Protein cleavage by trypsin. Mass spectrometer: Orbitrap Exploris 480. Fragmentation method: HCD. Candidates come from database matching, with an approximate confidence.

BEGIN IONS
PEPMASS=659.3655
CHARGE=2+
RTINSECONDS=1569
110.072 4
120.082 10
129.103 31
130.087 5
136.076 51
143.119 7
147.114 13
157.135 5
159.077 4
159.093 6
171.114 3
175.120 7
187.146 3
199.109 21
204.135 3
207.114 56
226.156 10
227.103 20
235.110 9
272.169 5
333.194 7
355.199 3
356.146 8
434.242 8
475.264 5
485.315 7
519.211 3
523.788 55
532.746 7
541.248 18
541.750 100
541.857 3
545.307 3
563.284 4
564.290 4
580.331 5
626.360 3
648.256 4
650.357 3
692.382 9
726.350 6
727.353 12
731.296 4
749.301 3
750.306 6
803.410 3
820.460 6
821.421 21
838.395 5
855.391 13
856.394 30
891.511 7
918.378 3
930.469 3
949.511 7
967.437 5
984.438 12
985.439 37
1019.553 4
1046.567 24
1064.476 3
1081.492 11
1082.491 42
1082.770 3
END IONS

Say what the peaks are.
120.08 imm F, 159.08 b2, 175.12 y1, 475.26 y8++, 523.79 y9++, 545.31 y5, 580.33 y10++, 626.36 b6, 650.36 precursor-H2O++, 692.38 y6, 803.41 y7-H2O, 821.42 y7, 949.51 y8, 1046.57 y9

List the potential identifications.
* TGLPKEFEAIGR, probability 0.99
Looks chimeric with: AYPEEYETWK (2+, m/z 658.30): 147.11 y1, 235.11 b2, 333.19 y2, 434.24 y3, 563.28 y4, 726.35 y5, 855.39 y6, 984.44 y7, 1081.49 y8